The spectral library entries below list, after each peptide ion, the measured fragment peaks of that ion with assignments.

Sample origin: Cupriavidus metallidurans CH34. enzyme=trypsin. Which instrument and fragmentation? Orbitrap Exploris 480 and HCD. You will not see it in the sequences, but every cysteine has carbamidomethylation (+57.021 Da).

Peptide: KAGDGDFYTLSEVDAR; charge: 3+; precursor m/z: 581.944
(158.093,0.06) <y1-17>; (169.134,0.03); (175.119,0.19) <y1>; (183.114,0.07) <b2-17>; (187.144,0.18) <internal-TL-28>; (189.088,0.06) <internal-SE-28>;
(197.128,0.06) <internal-TL-18>; (201.124,0.05) <internal-LS>; (215.103,0.04) <internal-VD>; (215.140,0.07) <internal-TL>; (217.081,0.13) <internal-SE>; (229.126,0.05) <y2-17>;
(230.081,0.04); (246.156,0.96) <y2>; (246.188,0.03); (247.108,0.06) <internal-YT-18>; (249.123,0.05); (265.119,0.03) <internal-YT>;
(303.178,0.03); (312.155,0.03); (326.139,0.03); (344.156,0.07) <y3-17>; (361.185,0.13) <y3>; (372.188,0.06) <b4>;
(398.132,0.04); (455.206,0.04); (460.251,0.30) <y4>; (469.205,0.03) <b9-18^2>; (478.212,0.03) <b9^2>; (492.174,0.06);
(511.748,0.07); (526.225,0.06) <b6-18>; (527.216,0.03) <b6-17>; (544.235,0.19) <b6>; (563.218,0.03); (571.286,0.04) <y5-18>;
(589.293,0.27) <y5>; (645.307,0.03); (646.286,0.03); (658.318,0.07) <y11^2>; (663.311,0.07) <a7>; (664.305,0.03);
(673.302,0.04) <b7-18>; (676.326,1.00) <y6>; (691.304,0.39) <b7>; (693.321,0.03); (707.841,0.03); (760.407,0.03);
(771.403,0.04) <y7-18>; (789.411,0.32) <y7>; (826.377,0.05) <a8>; (854.362,0.19) <b8>; (855.376,0.09); (872.439,0.04) <y8-18>;
(875.407,0.04); (888.470,0.05); (890.459,0.15) <y8>; (911.400,0.03); (937.403,0.24) <b9-18>; (955.409,0.18) <b9>;
(1035.503,0.05) <y9-18>; (1068.482,0.03); (1137.505,0.03); (1200.559,0.03)
P(correct): 99%

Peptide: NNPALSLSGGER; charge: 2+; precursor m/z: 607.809
(129.102,0.17); (130.086,0.05); (131.081,0.04); (136.075,0.20); (141.102,0.24) <internal-PA-28>; (142.061,0.07);
(147.113,0.09); (157.097,0.03); (159.077,0.05) <internal-GE-28>; (167.045,0.06); (169.097,0.46) <internal-PA>; (169.114,0.03);
(170.057,0.05); (175.119,0.24) <y1>; (184.072,0.39); (185.094,0.03); (187.071,0.06) <internal-GE>; (187.143,0.03);
(195.040,0.15); (201.098,0.08) <a2>; (201.122,0.03) <internal-LS>; (212.066,0.28) <b2-17>; (212.104,0.03) <internal-NP>; (229.093,0.42) <b2>;
(235.145,0.05); (246.155,0.03); (264.097,0.03); (282.180,0.10) <internal-PAL>; (283.139,0.04) <internal-NPA>; (292.093,0.07);
(293.126,0.03); (294.181,0.12); (309.119,0.20) <b3-17>; (315.129,0.15); (326.145,0.15) <b3>; (351.205,0.09);
(352.160,0.04); (363.132,0.05); (369.208,0.05); (380.155,0.19) <b4-17>; (397.182,0.08) <b4>; (401.175,0.03) <y4-17>;
(404.229,0.04); (405.211,0.06); (418.205,0.12) <y4>; (422.238,0.04); (462.196,0.04); (493.244,0.05) <b5-17>;
(493.764,0.15) <y10^2>; (505.236,0.31) <y5>; (590.301,0.04); (599.305,0.03); (618.320,0.27) <y6>; (687.341,0.04) <y7-18>;
(705.193,0.03); (705.352,1.00) <y7>; (811.387,0.04); (818.434,0.70) <y8>; (873.429,0.03); (889.473,0.49) <y9>;
(968.511,0.04) <y10-18>; (969.510,0.05) <y10-18 iso1>; (986.525,1.00) <y10>; (986.791,0.04)
P(correct): 99%

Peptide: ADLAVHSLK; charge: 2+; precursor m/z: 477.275
(101.071,0.05); (102.054,0.05); (104.053,0.13); (104.071,0.28); (109.040,0.37); (110.071,0.93) <imm H>;
(112.051,0.10); (113.071,0.10); (122.081,1.00); (122.092,0.07); (129.102,0.40) <y1-18>; (130.068,0.05);
(130.086,0.34) <y1-17>; (133.043,0.10); (133.062,0.05); (136.062,0.19); (136.076,0.38); (141.066,0.12);
(147.113,0.30) <y1>; (152.057,0.16); (159.076,0.09) <a2>; (161.135,0.05); (163.481,0.04); (166.062,0.05);
(187.071,0.11) <b2>; (193.097,0.06); (201.124,0.09); (207.112,0.05); (209.103,0.19); (209.141,0.07);
(213.087,0.05); (225.098,0.05); (244.109,0.24); (244.163,0.10); (246.182,0.07); (272.103,0.06);
(283.177,0.04) <y5-18^2>; (292.627,0.08); (300.154,0.06) <b3>; (301.129,0.06); (308.171,0.06) <internal-AVH>; (312.050,0.06);
(330.061,0.04); (346.151,0.07); (347.228,0.09) <y3>; (357.247,0.05); (364.160,0.06); (402.670,0.05);
(409.241,0.06); (484.288,0.15) <y4>; (491.102,0.04); (492.773,0.05); (495.699,0.06); (508.291,0.06);
(516.219,0.05); (583.353,0.13) <y5>; (620.235,0.04); (654.397,0.21) <y6>; (753.461,0.14); (767.472,0.09) <y7>;
(852.337,0.06); (886.452,0.07); (891.983,0.05)
P(correct): 99%

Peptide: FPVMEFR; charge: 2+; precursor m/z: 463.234
(102.055,0.05) <imm E>; (104.053,0.04) <imm M>; (110.071,0.38); (112.087,0.03) <imm R-17>; (120.081,1.00) <imm F>; (129.102,0.09);
(130.065,0.06); (136.076,0.10); (141.103,0.05); (156.077,0.28); (157.097,0.13); (158.092,0.07) <y1-17>;
(159.076,0.11); (159.092,0.06); (167.081,0.13); (169.097,0.05); (169.133,0.69) <internal-PV-28>; (173.128,0.12);
(175.119,0.25) <y1>; (185.092,0.16); (187.071,0.03); (197.128,0.29) <internal-PV>; (201.124,0.04); (203.122,0.03) <internal-VM-28>;
(215.139,0.04); (217.134,0.23) <a2>; (231.116,0.03) <internal-VM>; (233.128,0.10); (235.119,0.16); (245.129,0.14) <b2>;
(253.094,0.03); (253.129,0.25); (261.090,0.04) <internal-ME>; (261.124,0.06); (280.166,0.04); (288.203,0.04);
(305.159,0.08) <y2-17>; (322.187,0.43) <y2>; (324.129,0.03); (324.167,0.03); (332.161,0.05); (380.692,0.03) <y6-18^2>;
(389.699,0.23) <y6^2>; (416.202,0.05); (441.217,0.03); (451.230,0.14) <y3>; (457.211,0.05) <internal-PVME>; (458.234,0.05);
(508.245,0.07); (546.268,0.06); (565.246,0.04) <y4-17>; (579.290,0.04); (582.270,0.93) <y4>; (584.260,0.11);
(655.275,0.06); (681.338,0.92) <y5>; (716.434,0.03); (729.340,0.06); (740.379,0.03); (760.376,0.04) <y6-18>;
(761.356,0.03); (768.371,0.05); (778.391,0.36) <y6>; (839.406,0.06)
P(correct): 99%

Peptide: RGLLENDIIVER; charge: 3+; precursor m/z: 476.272
(158.092,0.10) <y1-17>; (159.092,0.05); (171.149,0.08); (173.129,0.09); (175.119,0.47) <y1>; (185.164,0.08);
(186.087,0.08); (195.077,0.15); (199.181,0.06); (201.122,0.11); (213.160,0.07); (225.099,0.07);
(226.120,0.06); (229.118,0.09); (230.077,0.09); (243.109,0.17); (253.092,0.23); (260.197,0.10);
(269.124,0.07); (287.133,0.10) <y2-17>; (300.151,0.10); (300.646,0.09); (304.162,0.12) <y2>; (317.217,0.23);
(325.149,0.09); (327.214,0.19) <b3>; (342.178,0.07); (349.684,0.08); (350.179,0.17); (357.176,0.05) <internal-LEN>;
(366.179,0.12); (368.119,0.10); (388.254,0.38); (403.230,0.46) <y3>; (412.301,0.13) <a4>; (440.298,0.31) <b4>;
(463.199,0.08); (480.219,0.05); (481.204,0.33); (485.271,0.09); (502.299,0.38); (503.283,0.23);
(515.191,0.11); (516.313,1.00) <y4>; (541.346,0.07) <a5>; (569.344,0.29) <b5>; (599.294,0.05); (600.278,0.14);
(601.371,0.33); (602.359,0.23); (627.286,0.16); (628.275,0.37); (629.399,0.15) <y5>; (683.389,0.13) <b6>;
(699.339,0.06); (700.443,0.19); (701.427,0.12); (702.417,0.07); (726.383,0.14); (727.334,0.24);
(728.351,0.11); (781.385,0.16) <b7-17>; (798.408,0.90) <b7>; (826.415,0.08)
P(correct): 99%